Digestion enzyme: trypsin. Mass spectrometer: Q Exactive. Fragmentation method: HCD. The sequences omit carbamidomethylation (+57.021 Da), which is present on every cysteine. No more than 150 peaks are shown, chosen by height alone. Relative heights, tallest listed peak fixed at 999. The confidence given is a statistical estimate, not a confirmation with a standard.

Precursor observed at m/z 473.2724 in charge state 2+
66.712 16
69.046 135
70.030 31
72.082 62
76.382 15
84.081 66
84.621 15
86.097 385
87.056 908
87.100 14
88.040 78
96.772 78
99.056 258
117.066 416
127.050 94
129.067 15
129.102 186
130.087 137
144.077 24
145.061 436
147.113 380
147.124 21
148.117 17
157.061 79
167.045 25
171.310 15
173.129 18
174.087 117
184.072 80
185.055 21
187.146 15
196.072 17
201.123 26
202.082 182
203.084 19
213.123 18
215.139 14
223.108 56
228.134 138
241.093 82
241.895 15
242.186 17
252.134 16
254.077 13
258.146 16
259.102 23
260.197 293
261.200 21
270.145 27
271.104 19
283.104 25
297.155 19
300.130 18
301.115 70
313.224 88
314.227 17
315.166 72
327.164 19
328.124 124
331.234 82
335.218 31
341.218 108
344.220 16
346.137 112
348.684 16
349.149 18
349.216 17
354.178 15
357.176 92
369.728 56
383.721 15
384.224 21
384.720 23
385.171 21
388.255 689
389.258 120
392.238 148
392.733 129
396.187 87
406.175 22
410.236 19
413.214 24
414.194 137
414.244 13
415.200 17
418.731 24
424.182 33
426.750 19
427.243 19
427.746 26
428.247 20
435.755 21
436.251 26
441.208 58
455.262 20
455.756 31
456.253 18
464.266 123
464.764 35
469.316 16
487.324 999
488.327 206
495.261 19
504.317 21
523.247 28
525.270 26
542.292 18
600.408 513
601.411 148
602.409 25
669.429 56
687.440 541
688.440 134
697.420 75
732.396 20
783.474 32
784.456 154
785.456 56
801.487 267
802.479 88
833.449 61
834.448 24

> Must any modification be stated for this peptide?
No, none.

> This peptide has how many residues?
A total of 10 residues.

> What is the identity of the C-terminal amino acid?
Lysine (K).

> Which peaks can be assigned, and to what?
y1 147.11
y2 260.20
y3 331.23
y4 388.26
y5 487.32
y6 600.41
y7 687.44
y7²⁺ 344.22
y8 801.49
b2 145.06
b3 259.10
b4 346.14
y1-H2O 129.10
y1-NH3 130.09
y2-H2O 242.19
y3-H2O 313.22
y7-H2O 669.43
y7-H2O²⁺ 335.22
y8-H2O 783.47
y8-NH3 784.46
y8-H2O²⁺ 392.24
y8-NH3²⁺ 392.73
y9-H2O²⁺ 435.76
y9-NH3²⁺ 436.25
b2-H2O 127.05
b3-H2O 241.09
b4-H2O 328.12
b5-H2O 441.21
a2 117.07
p-H2O²⁺ 464.27
internal-GA 129.07
internal-SL-CO 173.13
internal-SN-CO 174.09
internal-SN-H2O 184.07
internal-SL 201.12
internal-SN 202.08
internal-VGA 228.13
internal-NSL-H2O 297.16
internal-NSL 315.17
internal-LVGA 341.22
immonium V 72.08
immonium K-NH3 84.08
immonium L/I 86.10
immonium N 87.06
immonium L/I isotope 87.10
y1 isotope 148.12
internal-SN isotope 203.08
y2 isotope 261.20
y3-H2O isotope 314.23
y4 isotope 389.26
p-H2O²⁺ isotope 464.76
y5 isotope 488.33
y6 isotope 601.41
y7 isotope 688.44
y8-NH3 isotope 785.46

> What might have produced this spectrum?
GSNSLVGALK
Confidence in the match: 99%
Runners-up: none

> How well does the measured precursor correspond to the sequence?
Computed m/z 473.2718, giving +1.2 ppm error.